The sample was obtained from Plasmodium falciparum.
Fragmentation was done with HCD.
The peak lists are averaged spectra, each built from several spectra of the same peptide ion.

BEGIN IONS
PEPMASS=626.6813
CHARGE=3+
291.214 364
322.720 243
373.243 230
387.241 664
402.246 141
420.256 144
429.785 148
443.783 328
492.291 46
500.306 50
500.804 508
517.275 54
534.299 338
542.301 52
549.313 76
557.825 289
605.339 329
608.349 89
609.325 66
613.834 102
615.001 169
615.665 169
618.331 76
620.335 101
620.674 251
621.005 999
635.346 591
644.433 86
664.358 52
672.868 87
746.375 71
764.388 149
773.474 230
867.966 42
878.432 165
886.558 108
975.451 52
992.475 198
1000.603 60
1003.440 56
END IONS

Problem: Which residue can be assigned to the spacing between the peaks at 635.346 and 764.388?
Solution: A difference of 129.042 is observed; it matches glutamate (E), residue mass 129.043.

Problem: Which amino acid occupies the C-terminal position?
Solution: Lysine, i.e. K.

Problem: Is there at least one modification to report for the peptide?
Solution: Yes - an iTRAQ 4-plex tag on the N-terminus, an iTRAQ 4-plex tag on K1 and an iTRAQ 4-plex tag on K12.

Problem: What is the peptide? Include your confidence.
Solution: (+144.10)-K(+144.10)LNEINNETNEK(+144.10), 99%

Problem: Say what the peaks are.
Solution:
| m/z | ion |
|---|---|
| 621.01 | parent-NH3+++ |
| 387.24 | b4++ |
| 635.35 | y4 |
| 500.80 | b6++ |
| 291.21 | y1 |
| 534.30 | y3 |
| 443.78 | b5++ |
| 557.83 | b7++ |
| 620.67 | parent-H2O+++ |
| 322.72 | b3++ |
| 773.47 | b4 |
| 992.48 | y7 |
| 878.43 | y6 |
| 764.39 | y5 |
| 420.26 | y2 |
| 402.25 | y2-H2O |
| 886.56 | b5 |
| 613.83 | b8-NH3++ |
| 672.87 | b9++ |
| 644.43 | b3 |
| 549.31 | b7-NH3++ |
| 746.38 | y5-H2O |
| 1000.60 | b6 |
| 517.28 | y3-NH3 |
| 975.45 | y7-NH3 |
| 664.36 | b9-NH3++ |
| 492.29 | b6-NH3++ |

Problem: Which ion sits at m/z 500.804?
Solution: The signal at m/z 500.804 corresponds to b6++, namely the first 6 residues (KLNEIN), charge 2+.

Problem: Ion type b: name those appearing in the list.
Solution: b3, b4, b5, b6, b7 and b9.